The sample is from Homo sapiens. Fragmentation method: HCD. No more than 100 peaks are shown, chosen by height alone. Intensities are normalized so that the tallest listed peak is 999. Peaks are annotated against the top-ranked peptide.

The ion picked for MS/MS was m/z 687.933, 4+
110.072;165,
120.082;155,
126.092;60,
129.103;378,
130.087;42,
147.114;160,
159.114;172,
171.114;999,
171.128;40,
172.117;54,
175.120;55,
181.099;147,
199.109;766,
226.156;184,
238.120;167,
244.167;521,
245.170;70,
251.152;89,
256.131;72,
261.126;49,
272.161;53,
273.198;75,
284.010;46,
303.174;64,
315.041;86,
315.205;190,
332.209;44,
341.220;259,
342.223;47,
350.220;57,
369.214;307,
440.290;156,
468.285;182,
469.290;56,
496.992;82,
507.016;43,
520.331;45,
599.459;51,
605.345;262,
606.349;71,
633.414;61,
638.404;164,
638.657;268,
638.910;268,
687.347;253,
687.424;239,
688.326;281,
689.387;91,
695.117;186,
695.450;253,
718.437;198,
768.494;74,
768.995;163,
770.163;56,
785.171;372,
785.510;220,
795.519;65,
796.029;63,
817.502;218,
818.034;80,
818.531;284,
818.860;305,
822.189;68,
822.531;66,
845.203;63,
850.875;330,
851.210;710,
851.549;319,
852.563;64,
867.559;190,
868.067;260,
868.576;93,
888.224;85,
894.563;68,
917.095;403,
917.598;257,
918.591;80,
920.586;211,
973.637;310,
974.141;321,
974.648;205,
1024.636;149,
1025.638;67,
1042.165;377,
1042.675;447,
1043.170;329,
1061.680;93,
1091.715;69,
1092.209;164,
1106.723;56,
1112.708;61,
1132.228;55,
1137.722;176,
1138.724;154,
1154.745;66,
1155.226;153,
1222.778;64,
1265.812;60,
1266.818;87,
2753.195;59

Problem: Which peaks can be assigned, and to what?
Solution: [(147.114, "y1 +K"), (244.167, "y2 +P"), (315.205, "y3 +A"), (1024.636, "y9"), (1137.722, "y10 +L"), (1265.812, "y11 +K"), (633.414, "y11^2"), (768.494, "y14^2 +AAK"), (818.034, "y15^2 +V"), (867.559, "y16^2 +V"), (917.095, "y17^2 +V"), (973.637, "y18^2 +L"), (1042.165, "y19^2 +H"), (695.117, "y19^3"), (1091.715, "y20^2 +V"), (818.531, "y23^3 +TGL"), (850.875, "y24^3 +P"), (638.404, "y24^4"), (199.109, "b2 +PT"), (129.103, "y1-H2O"), (130.087, "y1-NH3"), (226.156, "y2-H2O"), (1266.818, "y24-H2O^2"), (181.099, "b2-H2O"), (171.114, "a2"), (238.120, "internal PTG-H2O"), (251.152, "internal HL"), (256.131, "internal PTG"), (272.161, "internal TGL"), (341.220, "internal LQV"), (350.220, "internal LVH"), (369.214, "internal PTGL"), (468.285, "internal PTGLV"), (605.345, "internal PTGLVH"), (110.072, "imm(H)"), (172.117, "a2 iso1"), (245.170, "y2 iso1"), (342.223, "internal LQV iso1"), (469.290, "internal PTGLV iso1"), (606.349, "internal PTGLVH iso1"), (638.657, "y24^4 iso1"), (638.910, "y24^4 iso2"), (695.450, "y19^3 iso1"), (818.860, "y23^3 iso1"), (851.210, "y24^3 iso1"), (851.549, "y24^3 iso2"), (868.067, "y16^2 iso1"), (868.576, "y16^2 iso2"), (917.598, "y17^2 iso1"), (974.141, "y18^2 iso1"), (974.648, "y18^2 iso2"), (1025.638, "y9 iso1"), (1042.675, "y19^2 iso1"), (1043.170, "y19^2 iso2"), (1092.209, "y20^2 iso1"), (1138.724, "y10 iso1")]

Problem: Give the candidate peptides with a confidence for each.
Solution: PTPTGLVHLVVVAAKKLVNRLQVAPK
P(correct): 99%